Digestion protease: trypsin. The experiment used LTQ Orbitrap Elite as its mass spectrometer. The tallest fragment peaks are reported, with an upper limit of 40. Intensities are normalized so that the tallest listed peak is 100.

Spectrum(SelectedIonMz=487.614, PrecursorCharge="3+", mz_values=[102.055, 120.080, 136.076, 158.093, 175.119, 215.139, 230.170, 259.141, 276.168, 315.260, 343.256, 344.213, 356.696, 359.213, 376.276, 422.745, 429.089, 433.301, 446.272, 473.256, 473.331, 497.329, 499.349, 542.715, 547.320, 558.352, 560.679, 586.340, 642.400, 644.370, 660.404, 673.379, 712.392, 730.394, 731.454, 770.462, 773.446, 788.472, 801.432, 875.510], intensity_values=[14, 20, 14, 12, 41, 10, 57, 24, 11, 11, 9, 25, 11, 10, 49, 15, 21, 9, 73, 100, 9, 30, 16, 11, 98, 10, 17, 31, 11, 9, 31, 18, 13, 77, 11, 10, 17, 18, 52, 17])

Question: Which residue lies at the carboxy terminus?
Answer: R (arginine).

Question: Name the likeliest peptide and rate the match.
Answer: [+229.1629]-NELSGALTGLTR (99%)

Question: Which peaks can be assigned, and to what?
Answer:
175.119 → y1
276.168 → y2
446.272 → y4
547.320 → y5
660.404 → y6
344.213 → b1
473.256 → b2
586.340 → b3
673.379 → b4
730.394 → b5
801.432 → b6
158.093 → y1-NH3
259.141 → y2-NH3
642.400 → y6-H2O
215.139 → LT internal
102.055 → Imm-E
230.170 → whole tag

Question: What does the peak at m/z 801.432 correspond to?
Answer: Assignment for m/z 801.432: b6, i.e. the first 6 residues (NELSGA), charge 1+.

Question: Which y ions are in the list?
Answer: y1, y2, y4, y5 and y6.